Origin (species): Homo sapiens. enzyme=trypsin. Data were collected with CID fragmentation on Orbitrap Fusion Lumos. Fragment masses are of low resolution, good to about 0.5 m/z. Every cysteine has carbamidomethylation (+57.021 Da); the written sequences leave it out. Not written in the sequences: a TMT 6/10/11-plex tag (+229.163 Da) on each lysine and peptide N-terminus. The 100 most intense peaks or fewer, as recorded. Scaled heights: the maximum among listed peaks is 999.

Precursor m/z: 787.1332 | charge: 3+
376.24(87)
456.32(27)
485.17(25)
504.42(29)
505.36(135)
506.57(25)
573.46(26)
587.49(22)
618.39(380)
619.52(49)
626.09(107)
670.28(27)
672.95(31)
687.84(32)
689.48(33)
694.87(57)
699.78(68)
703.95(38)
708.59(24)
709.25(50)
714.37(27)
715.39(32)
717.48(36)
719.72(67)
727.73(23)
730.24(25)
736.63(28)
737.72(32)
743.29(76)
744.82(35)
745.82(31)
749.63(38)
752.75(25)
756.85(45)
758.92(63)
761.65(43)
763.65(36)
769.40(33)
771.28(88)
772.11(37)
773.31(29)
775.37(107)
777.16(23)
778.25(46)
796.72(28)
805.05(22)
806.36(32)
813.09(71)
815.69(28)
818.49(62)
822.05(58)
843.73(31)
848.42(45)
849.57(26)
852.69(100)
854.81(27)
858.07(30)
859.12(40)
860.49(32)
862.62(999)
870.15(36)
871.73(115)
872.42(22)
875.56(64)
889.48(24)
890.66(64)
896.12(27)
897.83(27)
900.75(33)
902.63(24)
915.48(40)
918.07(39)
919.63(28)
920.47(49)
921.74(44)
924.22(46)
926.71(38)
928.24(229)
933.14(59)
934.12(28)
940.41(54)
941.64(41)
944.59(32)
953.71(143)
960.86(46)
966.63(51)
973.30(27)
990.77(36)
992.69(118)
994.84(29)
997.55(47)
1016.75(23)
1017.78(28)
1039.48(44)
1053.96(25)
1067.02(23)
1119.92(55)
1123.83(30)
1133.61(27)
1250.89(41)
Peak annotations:
b15-18^2 862.62
y3 618.39
b16^2 928.24
b7 953.71
y2 505.36
b17^2 992.69
b15^2 871.73
b10^2 626.09
b6 852.69
b13^2 771.28
y1 376.24
y6 875.56
y5 818.49
y3 iso1 619.52
y4 717.48
b2 456.32
Proposed peptide: LLPLSVTPEAFSGTVIEK (0.99)
Elemental formula: C104[13C]8H185N21[15N]2O31
Theoretical neutral mass: 2358.3816 Da
Intensity explained: 47%
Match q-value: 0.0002
Source protein: Unconventional prefoldin RPB5 interactor 1 (URI1, O94763)
Location: 467-484
Protein's organism: Homo sapiens